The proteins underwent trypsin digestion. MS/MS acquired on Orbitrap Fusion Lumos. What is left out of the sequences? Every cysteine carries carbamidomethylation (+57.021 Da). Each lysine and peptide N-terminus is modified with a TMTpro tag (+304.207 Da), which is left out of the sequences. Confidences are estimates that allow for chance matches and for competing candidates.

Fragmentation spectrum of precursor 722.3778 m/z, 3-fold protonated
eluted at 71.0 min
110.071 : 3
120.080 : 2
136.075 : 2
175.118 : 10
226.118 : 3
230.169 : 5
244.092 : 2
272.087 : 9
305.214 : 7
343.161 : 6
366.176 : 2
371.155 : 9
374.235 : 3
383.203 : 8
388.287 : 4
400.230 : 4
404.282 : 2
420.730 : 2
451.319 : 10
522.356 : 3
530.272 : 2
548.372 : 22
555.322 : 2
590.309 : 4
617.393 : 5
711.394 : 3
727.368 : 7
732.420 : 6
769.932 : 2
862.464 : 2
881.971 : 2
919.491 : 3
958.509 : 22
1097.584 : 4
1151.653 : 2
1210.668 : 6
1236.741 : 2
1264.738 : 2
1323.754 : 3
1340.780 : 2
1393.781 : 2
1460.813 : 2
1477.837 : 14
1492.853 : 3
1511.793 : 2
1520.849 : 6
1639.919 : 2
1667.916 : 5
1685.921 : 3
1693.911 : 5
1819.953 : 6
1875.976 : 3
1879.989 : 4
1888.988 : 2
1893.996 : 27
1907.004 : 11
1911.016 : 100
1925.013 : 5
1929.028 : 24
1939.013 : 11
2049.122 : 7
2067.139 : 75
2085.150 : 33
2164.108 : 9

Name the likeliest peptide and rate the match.
S[+79.9663]SEHLLRPSQVFPQR
Probability correct: 98%

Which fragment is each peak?
m/z 175.12: y1
m/z 400.23: y3
m/z 958.51: y8
m/z 1340.78: y11
m/z 1477.84: y12
m/z 1693.91: y14
m/z 383.20: y3-NH3
m/z 530.27: y4-NH3
m/z 1097.58: y9-NH3
m/z 1210.67: y10-NH3
m/z 1323.75: y11-NH3
m/z 1460.81: y12-NH3
m/z 590.31: b3-H3PO4
m/z 727.37: b4-H3PO4
m/z 420.73: b5-H3PO4++
m/z 555.32: b7-H3PO4++
m/z 711.39: b10-H3PO4++
m/z 1520.85: b11-H3PO4
m/z 1667.92: b12-H3PO4
m/z 110.07: imm. H
m/z 120.08: imm. F
m/z 305.21: cleaved tag

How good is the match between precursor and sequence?
The computed m/z is 722.3778; the error is therefore 0.0 ppm.

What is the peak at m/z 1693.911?
m/z 1693.911 = y14; the last 14 residues (SEHLLRPSQVFPQR), charge 1+.

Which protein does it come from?
Cingulin-like protein 1 (Cgnl1, Q6AW69), residues 415 to 429.